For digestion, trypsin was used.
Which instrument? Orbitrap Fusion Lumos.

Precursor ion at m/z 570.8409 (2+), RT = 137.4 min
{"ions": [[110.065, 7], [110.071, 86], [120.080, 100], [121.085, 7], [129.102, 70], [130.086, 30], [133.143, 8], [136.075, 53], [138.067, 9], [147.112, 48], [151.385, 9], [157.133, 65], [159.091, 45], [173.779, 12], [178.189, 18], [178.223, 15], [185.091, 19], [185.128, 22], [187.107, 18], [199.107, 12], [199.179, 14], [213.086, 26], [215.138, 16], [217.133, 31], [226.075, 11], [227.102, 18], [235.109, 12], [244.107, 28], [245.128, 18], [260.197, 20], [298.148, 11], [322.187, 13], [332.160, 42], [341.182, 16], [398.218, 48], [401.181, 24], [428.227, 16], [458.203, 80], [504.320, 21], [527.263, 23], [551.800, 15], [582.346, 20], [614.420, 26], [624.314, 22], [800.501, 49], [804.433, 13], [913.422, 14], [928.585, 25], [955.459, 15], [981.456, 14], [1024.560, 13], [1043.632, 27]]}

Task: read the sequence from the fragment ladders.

The precursor is at m/z 570.8409, its charge is 2+, and its neutral mass is 1139.667 Da.

y ladder, starting at 19.018 for water plus a proton, read from the C-terminus:
y1 147.112: +128.094 = K
y2 260.197: +113.085 = L/I
y? 614.420: +354.223 = a gap that this step does not resolve
y? 800.501: +186.081 = W
y? 928.585: +128.084 = K
y? 1043.632: +115.047 = D
Interval from the last y ion to the full peptide (MH+): 97.04 = P

Beginning at a proton (1.007), read the b ions from the N-terminus:
b2 213.086: +212.079 = maybe D + P; order not shown
b3 341.182: +128.096 = K
b4 527.263: +186.081 = W

Reading, N- to C-terminus: PDKW<354.223>LK (unresolved stretches are given as masses). Any L could be I.

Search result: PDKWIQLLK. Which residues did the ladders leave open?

Gap 354.223 -> IQL (354.227)
Its calculated mass is 1139.670 Da, and the precursor gives 1139.667.

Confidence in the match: 99%
Peak identities: y1-H2O+ = 129.102; y1-NH3+ = 130.086; y1+ = 147.112; imm W = 159.091; a2+ = 185.091; b2+ = 213.086; y2+ = 260.197; b3+ = 341.182; internal-WIQ = 428.227; b4+ = 527.263; y5+ = 614.420; y6+ = 800.501; y7+ = 928.585; y8+ = 1043.632